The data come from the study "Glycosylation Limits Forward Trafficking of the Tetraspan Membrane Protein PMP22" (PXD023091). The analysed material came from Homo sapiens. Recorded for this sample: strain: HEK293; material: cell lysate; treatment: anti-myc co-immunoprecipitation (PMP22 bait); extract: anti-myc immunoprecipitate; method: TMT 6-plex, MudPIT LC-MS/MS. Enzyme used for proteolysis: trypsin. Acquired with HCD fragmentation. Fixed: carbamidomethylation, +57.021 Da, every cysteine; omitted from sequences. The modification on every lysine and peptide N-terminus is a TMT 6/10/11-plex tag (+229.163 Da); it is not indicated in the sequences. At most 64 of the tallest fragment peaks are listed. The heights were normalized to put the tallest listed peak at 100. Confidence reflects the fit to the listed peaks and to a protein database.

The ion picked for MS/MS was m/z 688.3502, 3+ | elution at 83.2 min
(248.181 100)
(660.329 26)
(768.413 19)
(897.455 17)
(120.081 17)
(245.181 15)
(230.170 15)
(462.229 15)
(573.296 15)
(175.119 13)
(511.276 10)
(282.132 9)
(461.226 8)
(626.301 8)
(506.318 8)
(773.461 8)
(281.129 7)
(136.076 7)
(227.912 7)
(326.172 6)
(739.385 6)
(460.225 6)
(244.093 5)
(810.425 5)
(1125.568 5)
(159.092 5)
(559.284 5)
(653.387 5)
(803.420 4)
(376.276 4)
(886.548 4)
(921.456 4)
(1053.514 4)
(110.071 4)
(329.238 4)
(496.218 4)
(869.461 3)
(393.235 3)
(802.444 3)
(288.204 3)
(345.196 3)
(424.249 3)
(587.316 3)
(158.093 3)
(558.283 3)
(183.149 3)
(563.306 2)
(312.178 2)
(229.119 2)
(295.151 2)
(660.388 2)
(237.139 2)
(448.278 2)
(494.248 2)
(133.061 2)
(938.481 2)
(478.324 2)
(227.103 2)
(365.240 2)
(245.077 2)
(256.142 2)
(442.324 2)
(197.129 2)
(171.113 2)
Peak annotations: {"110.071": "Imm-H", "120.081": "Imm-F", "136.076": "Imm-Y", "158.093": "y1-NH3", "175.119": "y1", "230.170": "cleaved tag", "256.142": "y4^2", "295.151": "y2-NH3", "312.178": "y2", "365.240": "a1", "393.235": "b1", "461.226": "y8-NH3^2", "478.324": "a2", "494.248": "y4-NH3", "506.318": "b2", "511.276": "y4", "626.301": "y5", "653.387": "b3", "739.385": "y6", "768.413": "b4", "810.425": "y7", "869.461": "a5", "897.455": "b5", "921.456": "y8-NH3", "938.481": "y8", "1053.514": "y9", "1125.568": "b7"}
Proposed sequence: YLFDEIDQALDAQHR
Match confidence: almost certain
Mods: only the fixed ones; Calculated mass: 2062.0323 Da; Precursor mass error: -1.7 ppm; Bond coverage: 13 of 14; Protein: Structural maintenance of chromosomes protein 3 (SMC3, Q9UQE7); Residues: 1140-1154; Taxon: Homo sapiens; Neutral mass: 2062.029 Da; Cleavage: one end was not made by the enzyme; Residues the ladder does not order: A12-Q13